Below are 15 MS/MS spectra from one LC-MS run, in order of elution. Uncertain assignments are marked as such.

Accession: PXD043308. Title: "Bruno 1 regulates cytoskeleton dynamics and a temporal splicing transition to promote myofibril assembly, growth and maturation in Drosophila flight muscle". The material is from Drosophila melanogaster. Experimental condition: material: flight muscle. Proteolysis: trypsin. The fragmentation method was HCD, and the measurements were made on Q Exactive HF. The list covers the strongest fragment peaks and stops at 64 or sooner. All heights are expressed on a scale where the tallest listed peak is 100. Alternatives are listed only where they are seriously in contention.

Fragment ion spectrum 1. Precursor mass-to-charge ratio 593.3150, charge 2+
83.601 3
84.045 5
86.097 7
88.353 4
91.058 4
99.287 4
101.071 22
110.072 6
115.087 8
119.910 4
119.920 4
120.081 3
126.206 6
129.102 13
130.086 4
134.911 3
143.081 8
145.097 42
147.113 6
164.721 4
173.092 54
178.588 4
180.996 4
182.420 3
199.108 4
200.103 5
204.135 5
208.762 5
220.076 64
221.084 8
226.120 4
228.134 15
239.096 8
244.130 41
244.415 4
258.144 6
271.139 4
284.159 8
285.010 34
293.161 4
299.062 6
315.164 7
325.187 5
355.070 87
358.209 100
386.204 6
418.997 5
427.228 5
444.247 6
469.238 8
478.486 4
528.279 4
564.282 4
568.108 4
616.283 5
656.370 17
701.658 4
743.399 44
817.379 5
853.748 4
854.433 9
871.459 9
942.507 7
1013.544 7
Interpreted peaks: y1 +K at 147.11, y2 +G at 204.14, y4 +PG at 358.21, y7 +GLQ at 656.37, y8 +S at 743.40, y9 +Q at 871.46, y10 +A at 942.51, y11 +A at 1013.54, b2 +TA at 173.09, b3 +A at 244.13, b4 +A at 315.16, y1-H2O at 129.10, y1-NH3 at 130.09, y5-NH3 at 469.24, y9-NH3 at 854.43, y9-H2O(2+) at 427.23, b3-H2O at 226.12, a2 at 145.10, int(AA-CO) at 115.09, int(AA) at 143.08, int(AQ) at 200.10, int(SGL) at 258.14, int(AAQ) at 271.14, int(QSGL) at 386.20, Q-NH3 immonium at 84.05, L/I immonium at 86.10, Q immonium at 101.07
Best candidate: TAAAQSGLQPGGK
Conf.: 99%

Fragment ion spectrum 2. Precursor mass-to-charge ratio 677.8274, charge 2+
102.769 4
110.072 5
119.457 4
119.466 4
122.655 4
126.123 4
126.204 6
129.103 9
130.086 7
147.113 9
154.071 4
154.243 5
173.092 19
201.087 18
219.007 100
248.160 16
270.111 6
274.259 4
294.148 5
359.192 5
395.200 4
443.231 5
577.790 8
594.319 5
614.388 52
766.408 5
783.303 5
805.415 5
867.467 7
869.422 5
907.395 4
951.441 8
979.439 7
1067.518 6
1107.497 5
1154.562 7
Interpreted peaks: nothing assigned
Best candidate: unidentified

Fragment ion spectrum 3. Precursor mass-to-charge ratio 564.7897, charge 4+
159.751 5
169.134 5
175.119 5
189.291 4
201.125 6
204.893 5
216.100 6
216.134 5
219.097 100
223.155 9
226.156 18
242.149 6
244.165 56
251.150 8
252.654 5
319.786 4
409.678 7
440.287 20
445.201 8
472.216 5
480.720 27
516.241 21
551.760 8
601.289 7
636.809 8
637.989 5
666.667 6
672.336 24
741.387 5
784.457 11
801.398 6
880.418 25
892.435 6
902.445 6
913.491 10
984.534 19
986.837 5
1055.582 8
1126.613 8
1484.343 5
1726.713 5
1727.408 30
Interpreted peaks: y2 +PK at 244.17, y4 +PV at 440.29, y7 +ESK at 784.46, y8 +E at 913.49, y9 +A at 984.53, y10 +A at 1055.58, y11 +A at 1126.61, b3 +AGI at 242.15, b12(2+) at 601.29, b13(2+) +A at 636.81, y2-H2O at 226.16
Best candidate: AGISQQAHEHAAAAEESKPVPK
Conf.: 90%

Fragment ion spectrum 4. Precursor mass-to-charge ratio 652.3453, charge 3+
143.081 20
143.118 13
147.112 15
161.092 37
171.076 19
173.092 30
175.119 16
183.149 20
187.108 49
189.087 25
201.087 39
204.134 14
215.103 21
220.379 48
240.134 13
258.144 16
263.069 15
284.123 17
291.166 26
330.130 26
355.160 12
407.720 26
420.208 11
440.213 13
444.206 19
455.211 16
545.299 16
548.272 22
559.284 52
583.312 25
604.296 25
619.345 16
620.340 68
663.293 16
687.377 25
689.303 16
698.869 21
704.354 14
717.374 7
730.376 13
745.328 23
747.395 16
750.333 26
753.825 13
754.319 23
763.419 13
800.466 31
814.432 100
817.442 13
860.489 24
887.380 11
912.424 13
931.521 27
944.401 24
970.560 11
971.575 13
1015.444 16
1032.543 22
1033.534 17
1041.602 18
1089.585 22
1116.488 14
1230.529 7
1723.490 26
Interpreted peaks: y1 +K at 147.11, y5 at 604.30, y6 +I at 717.37, y7 +P at 814.43, y7(2+) at 407.72, y9 +VK at 1041.60, y12(2+) +PEE at 698.87, b2 +AE at 201.09, b3 +E at 330.13, b8 at 912.42, y2-H2O at 258.14, a2 at 173.09, int(PEEV) at 455.21, int(PEEVK) at 583.31
Best candidate: AEEVKPEEVKPIAQEEK at M+2
Conf.: 99%

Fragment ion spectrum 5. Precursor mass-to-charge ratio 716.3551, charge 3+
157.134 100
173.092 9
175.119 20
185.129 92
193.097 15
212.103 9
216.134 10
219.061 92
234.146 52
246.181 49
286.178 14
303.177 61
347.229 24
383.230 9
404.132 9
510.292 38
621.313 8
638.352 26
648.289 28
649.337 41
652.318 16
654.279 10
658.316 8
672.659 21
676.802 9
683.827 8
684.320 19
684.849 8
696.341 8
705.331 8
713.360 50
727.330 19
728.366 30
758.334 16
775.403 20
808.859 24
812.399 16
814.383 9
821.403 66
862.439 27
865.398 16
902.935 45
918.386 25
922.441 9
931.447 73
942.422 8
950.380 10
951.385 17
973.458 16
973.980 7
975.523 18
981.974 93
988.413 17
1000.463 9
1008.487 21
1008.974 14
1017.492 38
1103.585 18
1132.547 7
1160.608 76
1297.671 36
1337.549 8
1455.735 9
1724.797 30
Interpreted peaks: y2 +SK at 234.15, y3 +I at 347.23, y4 +Y at 510.29, y5 +Q at 638.35, y6 +H at 775.40, y7 +S at 862.44, y8 +L at 975.52, y10 +GA at 1103.59, y11 +G at 1160.61, y12 +H at 1297.67, y12(2+) at 649.34, y13(2+) +A at 684.85, y14 +S at 1455.74, y14(2+) at 728.37, y16(2+) +GE at 821.40, y17(2+) +Y at 902.94, y18(2+) +G at 931.45, y19(2+) +T at 981.97, y20(2+) +A at 1017.49, b2 +IA at 185.13, b3 +T at 286.18, y2-H2O at 216.13, y16-H2O(2+) at 812.40, y18-H2O(2+) at 922.44, y19-NH3(2+) at 973.46, y20-H2O(2+) at 1008.49, y20-NH3(2+) at 1008.97, a2 at 157.13, int(AT) at 173.09
Best candidate: IATGYGESAHGGALSHQYISK
Conf.: 99%

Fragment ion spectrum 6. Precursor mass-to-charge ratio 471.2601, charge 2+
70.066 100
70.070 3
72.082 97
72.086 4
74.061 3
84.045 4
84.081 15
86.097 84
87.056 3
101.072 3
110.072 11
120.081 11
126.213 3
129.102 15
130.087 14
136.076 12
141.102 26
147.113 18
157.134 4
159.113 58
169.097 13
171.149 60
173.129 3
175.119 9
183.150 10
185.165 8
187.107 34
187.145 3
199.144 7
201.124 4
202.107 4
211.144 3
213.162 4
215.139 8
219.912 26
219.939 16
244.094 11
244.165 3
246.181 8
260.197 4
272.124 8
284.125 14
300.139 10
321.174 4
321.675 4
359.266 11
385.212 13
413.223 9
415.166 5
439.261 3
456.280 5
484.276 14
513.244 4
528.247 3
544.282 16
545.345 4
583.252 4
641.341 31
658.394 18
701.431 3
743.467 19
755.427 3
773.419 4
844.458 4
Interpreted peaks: y1 +K at 147.11, y2 +V at 246.18, y3 +L at 359.27, y6 +PMA at 658.39, y7 +D at 773.42, y8 +A at 844.46, b2 +PA at 169.10, b3 +D at 284.13, b6 +PMA at 583.25, y1-H2O at 129.10, y1-NH3 at 130.09, a2 at 141.10, int(LV-CO) at 185.17, int(LV) at 213.16, int(PMA) at 300.14, int(PMAL) at 413.22, int(ADPM) at 415.17, P immonium at 70.07, V immonium at 72.08, K-NH3 immonium at 84.08, L/I immonium at 86.10
Best candidate: PADPMALVK
Conf.: 80%
Alternative assignments: another sequence or form [20%]

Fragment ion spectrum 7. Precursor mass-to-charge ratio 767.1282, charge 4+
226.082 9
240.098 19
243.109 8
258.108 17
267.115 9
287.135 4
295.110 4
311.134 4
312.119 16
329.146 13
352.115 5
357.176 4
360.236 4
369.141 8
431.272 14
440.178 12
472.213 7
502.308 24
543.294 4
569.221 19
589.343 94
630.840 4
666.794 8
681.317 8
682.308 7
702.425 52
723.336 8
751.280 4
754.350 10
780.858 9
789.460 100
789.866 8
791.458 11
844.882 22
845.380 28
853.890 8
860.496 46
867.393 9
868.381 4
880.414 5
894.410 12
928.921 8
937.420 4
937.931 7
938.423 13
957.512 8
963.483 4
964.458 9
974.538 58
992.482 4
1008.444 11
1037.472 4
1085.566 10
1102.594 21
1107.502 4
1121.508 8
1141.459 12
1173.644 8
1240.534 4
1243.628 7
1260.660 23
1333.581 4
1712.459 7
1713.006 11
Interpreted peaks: y2 +K(cam)R at 360.24, y3 +A at 431.27, y4 +A at 502.31, y5 +S at 589.34, y6 +I at 702.43, y7 +S at 789.46, y8 +A at 860.50, y9 +N at 974.54, y10 +Q at 1102.59, y11 +A at 1173.64, y12 +S at 1260.66, y12(2+) at 630.84, b3 +QAE at 329.15, b15(2+) at 853.89, b27(3+) at 964.46, y9-NH3 at 957.51, y10-NH3 at 1085.57, y10-NH3(2+) at 543.29, y12-NH3 at 1243.63, b3-H2O at 311.13, b3-NH3 at 312.12, b4-NH3 at 440.18, b5-NH3 at 569.22, b6-H2O at 681.32, b6-NH3 at 682.31, b8-H2O at 867.39, b8-NH3 at 868.38, b9-H2O at 938.42, b12-NH3 at 1333.58, b12-H2O(2+) at 666.79, b13-H2O(2+) at 723.34, b14-NH3(2+) at 780.86, b15-H2O(2+) at 844.88, b15-NH3(2+) at 845.38, b16-H2O(2+) at 894.41, b17-H2O(2+) at 937.93, b19-H2O(2+) at 1037.47, int(EQ-H2O) at 240.10, int(QN) at 243.11, int(EQ) at 258.11, int(SAQ) at 287.14, int(LNE) at 357.18
Best candidate: QAEQELADAHEQLNEVSAQNASISAAK(cam)R
Conf.: 85%
Alternative assignments: another sequence or form [15%]

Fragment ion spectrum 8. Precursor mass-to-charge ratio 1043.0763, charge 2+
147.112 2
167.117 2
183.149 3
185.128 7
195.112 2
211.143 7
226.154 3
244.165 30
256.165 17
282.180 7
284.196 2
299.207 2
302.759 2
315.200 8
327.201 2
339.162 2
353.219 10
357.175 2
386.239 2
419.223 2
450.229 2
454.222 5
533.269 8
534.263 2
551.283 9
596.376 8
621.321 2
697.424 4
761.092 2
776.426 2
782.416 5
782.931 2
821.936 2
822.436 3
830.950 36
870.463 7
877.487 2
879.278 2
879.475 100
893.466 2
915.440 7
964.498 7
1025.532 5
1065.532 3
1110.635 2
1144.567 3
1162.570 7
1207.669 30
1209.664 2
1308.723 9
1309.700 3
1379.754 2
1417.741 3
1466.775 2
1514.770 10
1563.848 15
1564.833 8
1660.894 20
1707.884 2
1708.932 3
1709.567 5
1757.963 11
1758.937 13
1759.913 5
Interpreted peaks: y1 +K at 147.11, y2 +P at 244.17, y3 +A at 315.20, y4 +A at 386.24, y6 +PL at 596.38, y7 +T at 697.42, y12 at 1110.64, y13 +P at 1207.67, y14 +T at 1308.72, y15 +A at 1379.75, y16 +S at 1466.78, y17 +P at 1563.85, y17(2+) at 782.42, y18 +P at 1660.89, y18(2+) at 830.95, y19 +P at 1757.96, y19(2+) at 879.48, b2 +IA at 185.13, b3 +A at 256.17, b4 +A at 327.20, b9 at 776.43, b10 +T at 877.49, y2-H2O at 226.15, y18-H2O(2+) at 821.94, y18-NH3(2+) at 822.44, y19-H2O(2+) at 870.46, b2-H2O at 167.12, a4 at 299.21, int(PL-CO) at 183.15, int(PP) at 195.11, int(PL) at 211.14, int(PLA) at 282.18, int(PLAA) at 353.22, int(PSAT) at 357.18, int(PPPSAT) at 551.28
Best candidate: IAAAPPPSATPGGGLETPLAAPK at M+1
Conf.: 99%

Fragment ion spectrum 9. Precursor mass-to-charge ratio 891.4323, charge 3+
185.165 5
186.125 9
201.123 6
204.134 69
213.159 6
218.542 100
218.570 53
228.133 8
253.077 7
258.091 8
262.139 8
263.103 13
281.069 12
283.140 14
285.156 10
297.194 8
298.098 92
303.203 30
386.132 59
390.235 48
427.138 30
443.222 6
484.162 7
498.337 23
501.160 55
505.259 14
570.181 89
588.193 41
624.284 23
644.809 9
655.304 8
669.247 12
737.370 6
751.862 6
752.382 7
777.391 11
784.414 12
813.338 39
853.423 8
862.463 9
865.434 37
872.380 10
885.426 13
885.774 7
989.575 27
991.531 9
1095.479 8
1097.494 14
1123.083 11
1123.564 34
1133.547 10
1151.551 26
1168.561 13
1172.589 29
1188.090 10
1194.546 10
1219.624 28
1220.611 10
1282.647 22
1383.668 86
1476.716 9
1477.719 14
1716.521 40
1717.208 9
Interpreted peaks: y2 +DK at 262.14, y6 at 624.28, y7 +L at 737.37, y13 at 1383.67, b2 +C(cam)H at 298.10, b3 +E at 427.14, b4 +G at 484.16, b11 at 1151.55, b12(2+) +H at 644.81, y14-H2O(2+) at 751.86, b11-H2O at 1133.55, a11 at 1123.56, precursor-NH3(3+) at 885.43
Best candidate: C(cam)HEGPVTGLSLHPTGDYLLSTSSDK at M+1
Conf.: 90%

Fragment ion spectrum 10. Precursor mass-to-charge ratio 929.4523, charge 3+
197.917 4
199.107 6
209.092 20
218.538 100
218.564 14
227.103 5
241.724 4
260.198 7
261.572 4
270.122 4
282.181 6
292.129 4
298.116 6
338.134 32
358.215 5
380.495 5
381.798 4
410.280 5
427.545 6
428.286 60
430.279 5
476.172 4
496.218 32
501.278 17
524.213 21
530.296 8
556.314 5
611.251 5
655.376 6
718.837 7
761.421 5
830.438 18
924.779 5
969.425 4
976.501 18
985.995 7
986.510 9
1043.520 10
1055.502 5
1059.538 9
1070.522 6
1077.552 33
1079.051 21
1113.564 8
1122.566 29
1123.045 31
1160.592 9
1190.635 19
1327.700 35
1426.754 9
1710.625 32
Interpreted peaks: y2 +LK at 260.20, y4 +PA at 428.29, y7 +GFE at 761.42, y9 +SQ at 976.50, y10 +T at 1077.55, y11 +L at 1190.64, y12 +H at 1327.70, y13 +V at 1426.75, y18(2+) at 986.00, y19(2+) +D at 1043.52, y20(2+) +A at 1079.05, y21(2+) +S at 1122.57, b2 +EP at 227.10, y10-H2O at 1059.54, y20-NH3(2+) at 1070.52, y21-H2O(2+) at 1113.56, b2-H2O at 209.09, b3-H2O at 338.13, b4-H2O at 524.21, b5-H2O at 611.25, a2 at 199.11, int(PAL) at 282.18
Best candidate: EPEWSADTNSEIVHLTSQGFEPALK at M+1
Conf.: 99%

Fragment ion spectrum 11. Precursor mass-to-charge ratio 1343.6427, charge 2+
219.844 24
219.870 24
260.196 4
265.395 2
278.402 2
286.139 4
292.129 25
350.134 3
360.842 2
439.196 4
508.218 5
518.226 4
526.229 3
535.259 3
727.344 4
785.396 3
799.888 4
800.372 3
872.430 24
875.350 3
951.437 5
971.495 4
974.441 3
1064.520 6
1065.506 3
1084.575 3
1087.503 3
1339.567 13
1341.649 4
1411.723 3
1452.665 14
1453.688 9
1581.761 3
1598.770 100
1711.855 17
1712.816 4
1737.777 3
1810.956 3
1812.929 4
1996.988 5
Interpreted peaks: y2 +IK at 260.20, y4 +C(cam)D at 535.26, y6 +HL at 785.40, y7 +S at 872.43, y8 +V at 971.50, y9 +L at 1084.58, y13 at 1598.77, y13(2+) at 799.89, y14 +I at 1711.86, y17 +GEV at 1996.99, b2 +YQ at 292.13, b3 +F at 439.20, b4 +S at 526.23, b7 +YGE at 875.35, b8 +V at 974.44, b9 +I at 1087.50, y4-NH3 at 518.23, y13-NH3 at 1581.76, b4-H2O at 508.22, int(GEV) at 286.14, int(YGE) at 350.13, int(PC(cam)EQLV) at 727.34
Best candidate: YQFSYGEVIPC(cam)EQLVSHLC(cam)DIK at M+1
Conf.: 99%

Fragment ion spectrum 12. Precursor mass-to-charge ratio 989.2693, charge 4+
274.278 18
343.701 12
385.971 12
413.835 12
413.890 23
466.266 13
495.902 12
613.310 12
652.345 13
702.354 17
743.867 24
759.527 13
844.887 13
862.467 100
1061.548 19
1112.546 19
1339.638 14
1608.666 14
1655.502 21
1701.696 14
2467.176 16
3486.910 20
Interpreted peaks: y4 at 466.27, y8 at 862.47, y10 +AQ at 1061.55, b6 at 702.35, b10 at 1112.55, b11(2+) +I at 613.31, b12 +N at 1339.64, b13(2+) +F at 743.87
Best candidate: DGM(ox)LLRPSPEINFINSPNGQIGLIIDAAQPLDAGVYK at M+1
Conf.: 45%
Alternative assignments: DGM(ox)LLRPSPEINFINSPN(deam)GQIGLIIDAAQPLDAGVYK [10%]; another sequence or form [45%]

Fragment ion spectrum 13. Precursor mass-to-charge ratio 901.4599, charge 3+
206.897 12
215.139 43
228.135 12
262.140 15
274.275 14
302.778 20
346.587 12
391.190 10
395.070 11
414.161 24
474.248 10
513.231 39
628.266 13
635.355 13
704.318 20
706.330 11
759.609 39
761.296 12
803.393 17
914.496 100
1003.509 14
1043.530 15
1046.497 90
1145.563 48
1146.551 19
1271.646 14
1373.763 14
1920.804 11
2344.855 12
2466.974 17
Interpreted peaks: y2 +DK at 262.14, y6 at 704.32, y7 +V at 803.39, y9 +GW at 1046.50, y10 +V at 1145.56, b2 +TL at 215.14
Best candidate: TLVQSQGVQDALDSLVGWVNQAEDK at M+2
Conf.: 90%

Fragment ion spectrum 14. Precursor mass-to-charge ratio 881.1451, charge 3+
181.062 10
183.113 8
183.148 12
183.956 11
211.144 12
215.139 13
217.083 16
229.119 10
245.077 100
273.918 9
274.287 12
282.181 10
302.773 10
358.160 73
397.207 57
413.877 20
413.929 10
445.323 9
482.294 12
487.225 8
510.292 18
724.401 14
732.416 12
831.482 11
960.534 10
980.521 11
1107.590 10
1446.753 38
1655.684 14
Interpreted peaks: y6 at 732.42, y7 +V at 831.48, y8 +E at 960.53, y9 +F at 1107.59, y12 +PNQ at 1446.75, b2 +DE at 245.08, b3 +I at 358.16, b9 at 980.52, a2 at 217.08, int(IP-CO) at 183.15, int(IP) at 211.14, int(IT) at 215.14, int(DI) at 229.12, int(PLA) at 282.18, int(PLAD) at 397.21, int(PLADI) at 510.29
Best candidate: DEIIPLADIITPNQFEVELLTEK at M+1
Conf.: 90%

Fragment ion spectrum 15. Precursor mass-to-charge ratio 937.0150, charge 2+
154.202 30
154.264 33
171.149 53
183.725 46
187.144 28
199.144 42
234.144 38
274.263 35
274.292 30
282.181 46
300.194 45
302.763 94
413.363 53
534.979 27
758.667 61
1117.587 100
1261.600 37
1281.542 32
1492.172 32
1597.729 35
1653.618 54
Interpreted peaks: y2 +SK at 234.14, y9 at 1117.59, b2 +VV at 199.14, b3 +T at 300.19, b3-H2O at 282.18, a2 at 171.15
Best candidate: VVTLDQVTDFLFFLSK at M+1
Conf.: 85%
Alternative assignments: another sequence or form [15%]